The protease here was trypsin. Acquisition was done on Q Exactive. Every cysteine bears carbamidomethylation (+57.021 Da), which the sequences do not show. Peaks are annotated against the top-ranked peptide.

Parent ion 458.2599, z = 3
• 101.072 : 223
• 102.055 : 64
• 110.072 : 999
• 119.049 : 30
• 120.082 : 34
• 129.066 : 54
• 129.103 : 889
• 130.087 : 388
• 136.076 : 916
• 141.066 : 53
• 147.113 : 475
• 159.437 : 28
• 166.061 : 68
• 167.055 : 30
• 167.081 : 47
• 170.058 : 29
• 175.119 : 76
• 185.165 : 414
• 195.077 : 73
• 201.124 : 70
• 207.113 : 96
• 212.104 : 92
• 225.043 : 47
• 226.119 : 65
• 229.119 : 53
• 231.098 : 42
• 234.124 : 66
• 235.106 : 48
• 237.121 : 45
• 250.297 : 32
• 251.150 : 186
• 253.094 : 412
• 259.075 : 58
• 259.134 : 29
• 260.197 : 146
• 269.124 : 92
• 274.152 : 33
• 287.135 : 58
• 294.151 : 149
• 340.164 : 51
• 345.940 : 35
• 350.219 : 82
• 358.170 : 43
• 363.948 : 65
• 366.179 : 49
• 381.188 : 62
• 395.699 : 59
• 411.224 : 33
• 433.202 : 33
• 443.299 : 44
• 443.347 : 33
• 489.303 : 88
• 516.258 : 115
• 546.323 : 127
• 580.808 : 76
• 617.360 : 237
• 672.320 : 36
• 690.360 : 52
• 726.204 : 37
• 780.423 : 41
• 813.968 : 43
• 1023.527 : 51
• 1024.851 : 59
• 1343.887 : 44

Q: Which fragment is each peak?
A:
147.113	y1 +K
260.197	y2 +I
489.303	y4 +TQ
546.323	y5 +G
617.360	y6 +A
780.423	y7 +Y
580.808	y10++ +HDK
350.219	b3 +VLH
129.103	y1-H2O
130.087	y1-NH3
185.165	a2
129.066	internal-AG
207.113	internal-YA-CO
235.106	internal-YA
251.150	internal-LH
253.094	internal-HD
269.124	internal-GTQ-H2O
287.135	internal-GTQ
358.170	internal-AGTQ
366.179	internal-LHD
381.188	internal-HDK
101.072	imm Q
110.072	imm H
136.076	imm Y

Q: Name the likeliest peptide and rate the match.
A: VLHDKYAGTQIK
Assignment confidence: very likely

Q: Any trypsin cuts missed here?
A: Missed after K5; count 1.

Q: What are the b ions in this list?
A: b3.